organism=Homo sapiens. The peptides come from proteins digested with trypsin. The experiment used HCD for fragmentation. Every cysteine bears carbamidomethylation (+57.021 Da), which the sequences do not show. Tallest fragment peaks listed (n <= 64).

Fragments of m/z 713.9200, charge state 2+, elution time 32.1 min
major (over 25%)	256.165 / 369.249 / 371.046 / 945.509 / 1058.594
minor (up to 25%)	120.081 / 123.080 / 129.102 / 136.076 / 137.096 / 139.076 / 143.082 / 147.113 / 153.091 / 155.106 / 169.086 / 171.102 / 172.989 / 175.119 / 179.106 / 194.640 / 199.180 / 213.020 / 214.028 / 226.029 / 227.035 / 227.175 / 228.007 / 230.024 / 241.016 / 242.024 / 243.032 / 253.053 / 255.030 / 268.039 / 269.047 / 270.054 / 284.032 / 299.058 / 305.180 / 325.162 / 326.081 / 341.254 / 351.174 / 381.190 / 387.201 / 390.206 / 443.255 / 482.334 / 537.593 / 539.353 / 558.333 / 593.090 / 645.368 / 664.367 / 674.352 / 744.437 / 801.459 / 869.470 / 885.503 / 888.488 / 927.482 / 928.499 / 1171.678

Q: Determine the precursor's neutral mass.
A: It comes to 1425.825 Da, via (m/z − 1.00728) × 2.

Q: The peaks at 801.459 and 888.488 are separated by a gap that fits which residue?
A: The difference is 87.029, which corresponds to serine (S), residue mass 87.032.

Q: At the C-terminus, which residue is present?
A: It is arginine (R).

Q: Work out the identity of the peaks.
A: y1 at 175.119, y6 at 558.333, y7 at 645.368, y8 at 744.437, y9 at 801.459, y10 at 888.488, y11 at 945.509, y12 at 1058.594, y13 at 1171.678, b1 at 143.082, b2 at 256.165, b3 at 369.249, b4 at 482.334, b5 at 539.353, a3 at 341.254, int. II-CO at 199.180, int. II at 227.175

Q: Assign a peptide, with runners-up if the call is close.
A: (+43.01)-VIIIGSGVSGLAAAR (confidence 99%)

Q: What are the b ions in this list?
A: b1, b2, b3, b4 and b5.